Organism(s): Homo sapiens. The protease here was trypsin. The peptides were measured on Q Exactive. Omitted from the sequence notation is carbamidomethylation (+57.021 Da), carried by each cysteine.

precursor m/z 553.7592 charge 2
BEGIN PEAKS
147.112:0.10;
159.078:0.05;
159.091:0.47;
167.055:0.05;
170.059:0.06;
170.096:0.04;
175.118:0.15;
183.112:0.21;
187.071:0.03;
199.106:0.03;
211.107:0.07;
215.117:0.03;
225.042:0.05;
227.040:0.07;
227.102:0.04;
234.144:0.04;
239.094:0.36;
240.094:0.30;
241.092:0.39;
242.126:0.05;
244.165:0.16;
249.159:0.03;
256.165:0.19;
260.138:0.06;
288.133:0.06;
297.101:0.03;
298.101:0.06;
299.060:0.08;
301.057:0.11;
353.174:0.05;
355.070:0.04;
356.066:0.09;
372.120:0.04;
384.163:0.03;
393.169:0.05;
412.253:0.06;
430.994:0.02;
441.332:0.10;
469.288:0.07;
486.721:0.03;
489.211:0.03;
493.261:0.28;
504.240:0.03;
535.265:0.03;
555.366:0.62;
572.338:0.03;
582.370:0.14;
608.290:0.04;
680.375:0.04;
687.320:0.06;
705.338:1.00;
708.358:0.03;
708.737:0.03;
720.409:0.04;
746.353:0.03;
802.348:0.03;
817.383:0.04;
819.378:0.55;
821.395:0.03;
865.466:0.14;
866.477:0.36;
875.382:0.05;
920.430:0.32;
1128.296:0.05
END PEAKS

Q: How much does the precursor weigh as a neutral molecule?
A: The value is 1105.504 Da, the product of (m/z − 1.00728) and 2.

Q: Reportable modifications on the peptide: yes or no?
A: No, none to report.

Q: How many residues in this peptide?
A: It contains 10 residues.

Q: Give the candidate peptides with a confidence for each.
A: WTNPDGTTSK
Estimated probability: 0.99

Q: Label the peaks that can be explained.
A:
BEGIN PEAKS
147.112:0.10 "y1";
159.078:0.05 "?";
159.091:0.47 "imm. W";
167.055:0.05 "?";
170.059:0.06 "?";
170.096:0.04 "?";
175.118:0.15 "?";
183.112:0.21 "?";
187.071:0.03 "?";
199.106:0.03 "?";
211.107:0.07 "?";
215.117:0.03 "?";
225.042:0.05 "?";
227.040:0.07 "?";
227.102:0.04 "?";
234.144:0.04 "y2";
239.094:0.36 "?";
240.094:0.30 "?";
241.092:0.39 "?";
242.126:0.05 "?";
244.165:0.16 "?";
249.159:0.03 "?";
256.165:0.19 "?";
260.138:0.06 "a2";
288.133:0.06 "b2";
297.101:0.03 "?";
298.101:0.06 "?";
299.060:0.08 "?";
301.057:0.11 "?";
353.174:0.05 "y7^2+";
355.070:0.04 "?";
356.066:0.09 "?";
372.120:0.04 "?";
384.163:0.03 "b3-H2O";
393.169:0.05 "?";
412.253:0.06 "?";
430.994:0.02 "?";
441.332:0.10 "?";
469.288:0.07 "?";
486.721:0.03 "?";
489.211:0.03 "?";
493.261:0.28 "y5";
504.240:0.03 "?";
535.265:0.03 "?";
555.366:0.62 "?";
572.338:0.03 "?";
582.370:0.14 "?";
608.290:0.04 "y6";
680.375:0.04 "?";
687.320:0.06 "y7-H2O";
705.338:1.00 "y7";
708.358:0.03 "?";
708.737:0.03 "?";
720.409:0.04 "?";
746.353:0.03 "?";
802.348:0.03 "y8-NH3";
817.383:0.04 "?";
819.378:0.55 "y8";
821.395:0.03 "?";
865.466:0.14 "?";
866.477:0.36 "?";
875.382:0.05 "?";
920.430:0.32 "y9";
1128.296:0.05 "?"
END PEAKS

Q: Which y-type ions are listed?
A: y1, y2, y5, y6, y7, y8 and y9.

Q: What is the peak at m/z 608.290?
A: Peak m/z 608.290 -> y6: the last 6 residues (DGTTSK), charge 1+.